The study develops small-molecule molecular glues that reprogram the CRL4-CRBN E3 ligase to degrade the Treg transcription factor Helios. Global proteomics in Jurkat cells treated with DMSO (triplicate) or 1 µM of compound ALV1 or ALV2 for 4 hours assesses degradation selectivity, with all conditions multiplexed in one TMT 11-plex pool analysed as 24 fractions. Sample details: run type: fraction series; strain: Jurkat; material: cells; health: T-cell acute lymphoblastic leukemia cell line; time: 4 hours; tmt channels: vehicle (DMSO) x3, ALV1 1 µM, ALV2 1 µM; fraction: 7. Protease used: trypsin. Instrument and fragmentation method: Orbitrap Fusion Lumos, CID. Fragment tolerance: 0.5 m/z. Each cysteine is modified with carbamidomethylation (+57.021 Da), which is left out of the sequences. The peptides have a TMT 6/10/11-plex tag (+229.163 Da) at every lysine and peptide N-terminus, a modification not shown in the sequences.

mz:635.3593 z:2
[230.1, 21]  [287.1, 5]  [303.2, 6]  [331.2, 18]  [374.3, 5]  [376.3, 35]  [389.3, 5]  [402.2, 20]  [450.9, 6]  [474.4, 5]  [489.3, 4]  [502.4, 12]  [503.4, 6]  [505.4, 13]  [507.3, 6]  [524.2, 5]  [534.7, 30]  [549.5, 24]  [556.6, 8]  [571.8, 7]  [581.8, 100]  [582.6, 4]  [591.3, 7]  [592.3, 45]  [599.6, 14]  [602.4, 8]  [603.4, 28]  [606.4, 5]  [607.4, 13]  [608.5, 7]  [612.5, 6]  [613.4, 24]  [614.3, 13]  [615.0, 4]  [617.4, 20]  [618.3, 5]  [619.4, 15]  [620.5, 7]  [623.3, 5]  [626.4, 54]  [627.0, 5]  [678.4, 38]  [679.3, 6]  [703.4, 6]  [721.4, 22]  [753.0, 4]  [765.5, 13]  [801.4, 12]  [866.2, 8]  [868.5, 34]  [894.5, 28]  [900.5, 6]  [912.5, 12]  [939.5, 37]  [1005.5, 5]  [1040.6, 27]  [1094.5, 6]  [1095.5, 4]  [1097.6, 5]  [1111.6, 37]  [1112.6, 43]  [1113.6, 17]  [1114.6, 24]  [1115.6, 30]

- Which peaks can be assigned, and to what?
  y1 +K 376.3
y2 +E 505.4
y3 +S 592.3
y4 +E 721.4
y5 +F 868.5
y6 +A 939.5
b1 +T 331.2
b2 +A 402.2
b3 +F 549.5
b4 +E 678.4
b5 +S 765.5
b6 +E 894.5
y4-H2O 703.4
a1 303.2
a2 374.3
prec-H2O++ 626.4
b4 M+1 679.3

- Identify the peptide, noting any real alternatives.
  {"TAFESEK": "99%"}

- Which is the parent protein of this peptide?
  G-rich sequence factor 1 (GRSF1, Q12849), residues 370 to 376.

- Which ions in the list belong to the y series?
  y1, y2, y3, y4, y5 and y6.